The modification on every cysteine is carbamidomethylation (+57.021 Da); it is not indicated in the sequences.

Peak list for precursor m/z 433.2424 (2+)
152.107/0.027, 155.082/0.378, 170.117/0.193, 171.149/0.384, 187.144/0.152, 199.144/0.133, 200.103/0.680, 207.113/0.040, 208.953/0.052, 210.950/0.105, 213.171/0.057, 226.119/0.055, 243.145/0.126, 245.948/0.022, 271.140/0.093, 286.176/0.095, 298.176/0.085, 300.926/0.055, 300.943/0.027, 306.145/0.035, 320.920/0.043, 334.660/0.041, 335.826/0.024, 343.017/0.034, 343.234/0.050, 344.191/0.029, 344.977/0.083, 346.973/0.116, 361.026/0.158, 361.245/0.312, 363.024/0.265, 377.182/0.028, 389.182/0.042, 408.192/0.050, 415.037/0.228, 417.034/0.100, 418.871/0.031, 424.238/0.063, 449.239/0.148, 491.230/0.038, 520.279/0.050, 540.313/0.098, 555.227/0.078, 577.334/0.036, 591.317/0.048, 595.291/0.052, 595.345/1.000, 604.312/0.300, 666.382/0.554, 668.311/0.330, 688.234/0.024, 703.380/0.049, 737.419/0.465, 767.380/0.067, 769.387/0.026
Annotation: y2 361.245, y4 595.345, y4^2+ 298.176, y5 666.382, y6 737.419, b3 200.103, b4 271.140, y2-H2O 343.234, y4-H2O 577.334, a4 243.145, precursor-H2O^2+ 424.238, int AK[+86.0368] 286.176, int AAY 306.145, int AAAY 377.182, int YAK[+86.0368] 449.239, int AYAK[+86.0368] 520.279
Best hit: GAAAYAK[+86.0368]K (likely, 70%) / GAAAYAKK[+86.0368] (unlikely, 20%)
These differ only in where the modification sits.
Precursor neutral mass: 864.470 Da

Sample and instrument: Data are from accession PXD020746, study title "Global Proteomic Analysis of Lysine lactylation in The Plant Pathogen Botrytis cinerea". Enzymatic digestion was performed using trypsin. Setup: Q Exactive HF, HCD.